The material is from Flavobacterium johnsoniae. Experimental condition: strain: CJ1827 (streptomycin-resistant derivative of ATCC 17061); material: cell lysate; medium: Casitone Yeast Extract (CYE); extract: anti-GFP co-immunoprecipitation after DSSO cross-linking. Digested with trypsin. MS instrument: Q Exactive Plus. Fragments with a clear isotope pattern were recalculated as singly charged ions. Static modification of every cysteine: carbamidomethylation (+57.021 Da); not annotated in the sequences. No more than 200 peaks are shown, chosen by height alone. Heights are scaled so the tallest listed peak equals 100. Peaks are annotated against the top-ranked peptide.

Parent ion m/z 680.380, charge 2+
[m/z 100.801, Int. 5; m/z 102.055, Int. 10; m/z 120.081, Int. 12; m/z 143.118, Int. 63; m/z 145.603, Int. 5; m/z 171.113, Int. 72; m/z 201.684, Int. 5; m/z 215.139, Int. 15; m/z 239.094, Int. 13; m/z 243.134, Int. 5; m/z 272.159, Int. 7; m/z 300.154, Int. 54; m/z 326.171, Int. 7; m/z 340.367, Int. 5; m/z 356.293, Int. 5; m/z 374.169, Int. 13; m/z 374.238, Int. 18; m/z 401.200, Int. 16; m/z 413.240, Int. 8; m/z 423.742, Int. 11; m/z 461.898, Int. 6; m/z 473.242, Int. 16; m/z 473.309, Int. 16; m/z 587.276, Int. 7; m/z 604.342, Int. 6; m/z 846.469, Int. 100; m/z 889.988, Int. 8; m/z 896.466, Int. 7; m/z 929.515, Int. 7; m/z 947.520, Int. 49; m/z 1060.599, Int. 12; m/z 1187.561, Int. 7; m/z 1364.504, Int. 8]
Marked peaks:
* 374.238 = y3 +NIK
* 473.309 = y4 +V
* 846.469 = y7 +PFE
* 423.742 = y7^2
* 947.520 = y8 +T
* 1060.599 = y9 +I
* 171.113 = b2 +GL
* 300.154 = b3 +E
* 413.240 = b4 +I
* 929.515 = y8-H2O
* 143.118 = a2
* 272.159 = a3
* 215.139 = IT internal
* 243.134 = LE internal
* 374.169 = PFE internal
* 473.242 = PFEV internal
* 102.055 = imm(E)
* 120.081 = imm(F)
Possible sequences:
1) GLEITPFEVNIK (99%)
Modified residues: none
Formula: C63H102N14O19
Share of listed intensity explained: 81%
Backbone bonds with an ion: 6 of 11
Species: Flavobacterium johnsoniae